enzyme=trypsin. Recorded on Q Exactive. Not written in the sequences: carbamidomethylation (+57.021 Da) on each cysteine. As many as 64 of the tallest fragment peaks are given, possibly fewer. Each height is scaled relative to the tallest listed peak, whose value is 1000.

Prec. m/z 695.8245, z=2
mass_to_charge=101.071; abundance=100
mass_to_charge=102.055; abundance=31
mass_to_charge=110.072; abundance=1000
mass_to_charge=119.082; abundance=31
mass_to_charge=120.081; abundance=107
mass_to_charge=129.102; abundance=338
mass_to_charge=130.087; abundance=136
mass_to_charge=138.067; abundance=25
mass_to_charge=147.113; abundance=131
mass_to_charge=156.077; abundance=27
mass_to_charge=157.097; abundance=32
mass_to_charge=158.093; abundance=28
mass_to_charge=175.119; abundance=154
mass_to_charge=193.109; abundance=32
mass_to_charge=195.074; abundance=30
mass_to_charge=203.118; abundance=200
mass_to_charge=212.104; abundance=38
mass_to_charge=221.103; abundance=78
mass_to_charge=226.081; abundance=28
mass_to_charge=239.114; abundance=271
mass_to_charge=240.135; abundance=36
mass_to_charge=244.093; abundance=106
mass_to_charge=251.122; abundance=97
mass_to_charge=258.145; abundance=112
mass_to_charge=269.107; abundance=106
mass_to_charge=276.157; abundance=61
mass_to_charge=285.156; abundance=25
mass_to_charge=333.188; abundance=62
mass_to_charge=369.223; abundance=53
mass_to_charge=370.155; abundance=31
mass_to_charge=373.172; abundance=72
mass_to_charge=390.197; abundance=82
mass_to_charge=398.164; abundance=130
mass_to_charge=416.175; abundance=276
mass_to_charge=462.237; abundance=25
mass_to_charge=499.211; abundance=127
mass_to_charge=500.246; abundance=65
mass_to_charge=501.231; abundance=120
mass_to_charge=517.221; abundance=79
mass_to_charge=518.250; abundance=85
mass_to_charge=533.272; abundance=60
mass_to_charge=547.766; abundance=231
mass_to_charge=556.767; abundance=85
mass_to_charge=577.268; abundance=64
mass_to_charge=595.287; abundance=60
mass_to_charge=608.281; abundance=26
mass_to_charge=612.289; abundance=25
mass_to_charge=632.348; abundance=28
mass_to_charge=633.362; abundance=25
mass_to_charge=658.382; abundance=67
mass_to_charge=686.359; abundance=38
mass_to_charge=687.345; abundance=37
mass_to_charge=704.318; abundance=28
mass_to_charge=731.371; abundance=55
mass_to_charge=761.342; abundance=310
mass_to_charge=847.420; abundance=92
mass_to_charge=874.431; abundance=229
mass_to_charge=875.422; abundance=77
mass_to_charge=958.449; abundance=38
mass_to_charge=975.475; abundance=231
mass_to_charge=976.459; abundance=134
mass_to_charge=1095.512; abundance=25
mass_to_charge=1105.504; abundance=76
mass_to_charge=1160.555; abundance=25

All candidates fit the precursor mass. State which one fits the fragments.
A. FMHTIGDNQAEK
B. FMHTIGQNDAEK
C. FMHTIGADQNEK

Answer: C
Matched b and y ions by option: 9 for A, 9 for B and 12 for C.

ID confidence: confident
Labelled peaks: 101.07 is immonium Q, 102.06 is immonium E, 110.07 is immonium H, 120.08 is immonium F, 129.10 is y1-18, 130.09 is y1-17, 147.11 is y1, 221.10 is HT-18 internal, 239.11 is HT internal, 244.09 is DQ internal, 251.12 is a2, 258.15 is y2-18, 269.11 is MH internal, 276.16 is y2, 370.16 is MHT internal, 373.17 is y3-17, 390.20 is y3, 398.16 is b3-18, 416.18 is b3, 499.21 is b4-18, 500.25 is y4-18, 501.23 is b9^2, 517.22 is b4, 518.25 is y4, 547.77 is y10-18^2, 556.77 is y10^2, 612.29 is b5-18, 704.32 is y6, 761.34 is y7, 874.43 is y8, 958.45 is y9-17, 975.48 is y9, 1095.51 is y10-17